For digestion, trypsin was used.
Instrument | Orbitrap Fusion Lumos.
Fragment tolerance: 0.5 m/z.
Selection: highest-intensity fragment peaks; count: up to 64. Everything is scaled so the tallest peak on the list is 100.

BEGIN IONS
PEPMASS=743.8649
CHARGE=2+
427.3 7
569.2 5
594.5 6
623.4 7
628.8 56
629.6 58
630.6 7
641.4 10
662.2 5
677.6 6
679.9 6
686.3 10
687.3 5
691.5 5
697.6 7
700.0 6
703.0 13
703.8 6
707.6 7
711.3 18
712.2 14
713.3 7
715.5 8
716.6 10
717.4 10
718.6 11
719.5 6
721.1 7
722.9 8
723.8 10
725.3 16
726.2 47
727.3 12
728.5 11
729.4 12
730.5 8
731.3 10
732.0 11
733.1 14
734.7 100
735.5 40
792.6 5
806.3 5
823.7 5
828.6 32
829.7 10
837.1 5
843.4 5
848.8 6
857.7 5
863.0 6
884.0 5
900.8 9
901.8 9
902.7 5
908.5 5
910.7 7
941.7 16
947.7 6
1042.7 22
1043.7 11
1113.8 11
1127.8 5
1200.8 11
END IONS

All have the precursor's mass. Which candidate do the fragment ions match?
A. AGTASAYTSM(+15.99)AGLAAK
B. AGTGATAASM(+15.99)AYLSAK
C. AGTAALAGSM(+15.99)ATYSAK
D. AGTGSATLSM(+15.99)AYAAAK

Best fit: D

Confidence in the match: 99%
Peak assignments:
mz,ion
427.3,b6-H2O
594.5,y6
629.6,y13++
734.7,precursor-H2O++
828.6,y8
829.7,y8 isotope
941.7,y9
1042.7,y10
1043.7,y10 isotope
1113.8,y11
1127.8,b12
1200.8,y12